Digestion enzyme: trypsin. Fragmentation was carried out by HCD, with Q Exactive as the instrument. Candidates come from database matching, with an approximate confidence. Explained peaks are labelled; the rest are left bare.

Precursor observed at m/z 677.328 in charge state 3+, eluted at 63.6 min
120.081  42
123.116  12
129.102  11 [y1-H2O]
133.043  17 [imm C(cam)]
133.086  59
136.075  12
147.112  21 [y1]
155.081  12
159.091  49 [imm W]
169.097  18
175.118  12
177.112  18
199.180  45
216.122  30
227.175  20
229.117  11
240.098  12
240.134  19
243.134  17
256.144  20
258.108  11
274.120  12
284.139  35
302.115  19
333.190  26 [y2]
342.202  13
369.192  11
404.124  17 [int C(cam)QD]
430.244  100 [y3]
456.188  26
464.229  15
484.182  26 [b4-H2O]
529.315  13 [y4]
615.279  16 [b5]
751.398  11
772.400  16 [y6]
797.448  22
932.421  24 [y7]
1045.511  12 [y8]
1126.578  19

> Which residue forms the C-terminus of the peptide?
Lysine (K).

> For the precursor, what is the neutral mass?
Using (m/z − 1.00728) × 3, the mass is 2028.962 Da.

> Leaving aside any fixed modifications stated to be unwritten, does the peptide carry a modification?
Yep: carbamidomethylation on C10.

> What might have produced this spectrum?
{"EADWILEQLC(cam)QDVPWK": "99%"}

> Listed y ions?
y1, y2, y3, y4, y6, y7 and y8.

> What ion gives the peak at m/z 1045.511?
Peak m/z 1045.511 -> y8: the last 8 residues (LCQDVPWK), charge 1+.

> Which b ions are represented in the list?
b5.